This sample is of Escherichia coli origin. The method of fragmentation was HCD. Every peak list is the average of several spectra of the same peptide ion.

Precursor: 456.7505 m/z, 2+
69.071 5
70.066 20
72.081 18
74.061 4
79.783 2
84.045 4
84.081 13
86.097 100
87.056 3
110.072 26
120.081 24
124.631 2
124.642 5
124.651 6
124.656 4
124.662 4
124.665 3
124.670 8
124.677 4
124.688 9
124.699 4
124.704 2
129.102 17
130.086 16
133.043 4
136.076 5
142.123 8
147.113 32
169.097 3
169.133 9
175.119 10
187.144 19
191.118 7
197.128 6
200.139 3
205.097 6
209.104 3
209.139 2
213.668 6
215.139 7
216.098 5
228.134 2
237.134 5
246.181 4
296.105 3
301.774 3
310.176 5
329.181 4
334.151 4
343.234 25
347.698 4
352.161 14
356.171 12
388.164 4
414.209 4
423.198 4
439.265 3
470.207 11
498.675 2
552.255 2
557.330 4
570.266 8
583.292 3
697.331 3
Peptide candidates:
* FAHVDPVK [firm]
Formula: C43H65N11O11; Matched intensity: 44%; Cleavages seen: 5 of 7; Protein's organism: Escherichia coli; Residues the ladder does not order: F1-A2, V4-D5
Interpreted peaks:
147.113	y1
110.072	immonium H
343.234	y3
120.081	immonium F
70.066	immonium P
72.081	immonium V
129.102	y1-H2O
130.086	y1-NH3
352.161	int. HVD
84.081	immonium K-NH3
356.171	b3
570.266	b5
191.118	a2
423.198	int. AHVD
246.181	y2
557.330	y5
347.698	y6^2
552.255	b5-H2O